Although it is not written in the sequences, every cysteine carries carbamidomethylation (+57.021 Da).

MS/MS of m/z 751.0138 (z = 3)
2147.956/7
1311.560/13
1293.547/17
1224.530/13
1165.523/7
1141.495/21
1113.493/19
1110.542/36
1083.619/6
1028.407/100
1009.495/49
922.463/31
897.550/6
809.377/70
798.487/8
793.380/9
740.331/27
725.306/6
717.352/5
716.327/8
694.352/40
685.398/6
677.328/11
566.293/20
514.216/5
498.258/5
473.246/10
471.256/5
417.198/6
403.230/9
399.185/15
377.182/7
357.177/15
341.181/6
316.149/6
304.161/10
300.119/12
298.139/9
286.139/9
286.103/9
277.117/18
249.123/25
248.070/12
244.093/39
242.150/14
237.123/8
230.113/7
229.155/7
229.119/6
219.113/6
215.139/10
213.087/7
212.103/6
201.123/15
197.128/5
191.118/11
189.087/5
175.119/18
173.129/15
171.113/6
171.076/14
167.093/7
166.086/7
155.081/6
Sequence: FQ[+0.9840]SSHHSTDITSLDQYVER
Confidence: 0.98
Modified residues: deamidation on Q2 | Calculated mass: 2250.0189 Da | Error: +0.3 ppm | Matched intensity: 69% | Bond coverage: 12 of 18 | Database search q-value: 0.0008 | Precursor neutral mass: 2250.020 Da | Residues whose order the peaks leave open: F1-Q2, S3-H6, S7-D9
Fragment assignments: {"171.076": "internal ST-H2O", "173.129": "internal SL-CO", "175.119": "y1", "189.087": "internal ST", "197.128": "internal IT-H2O", "201.123": "internal SL", "215.139": "internal IT", "229.119": "internal DI", "244.093": "internal DQ", "249.123": "a2", "277.117": "b2", "298.139": "internal SLD-H2O", "304.161": "y2", "316.149": "internal SLD", "357.177": "internal LDQ", "403.230": "y3", "417.198": "internal STDI", "566.293": "y4", "677.328": "y5-NH3", "694.352": "y5", "725.306": "b6", "809.377": "y6", "922.463": "y7", "1009.495": "y8", "1028.407": "b9", "1110.542": "y9", "1113.493": "a10", "1141.495": "b10", "1224.530": "b11-H2O", "1311.560": "b12-H2O"}

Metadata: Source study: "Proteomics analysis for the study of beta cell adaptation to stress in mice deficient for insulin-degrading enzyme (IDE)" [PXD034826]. The sample analysed here came from Mus musculus. Conditions of this sample: strain: NOD; material: pancreatic islets. Protein cleavage by trypsin. Spectra from timsTOF. Fragment peaks have been charge-reduced to 1+ wherever their charge could be determined.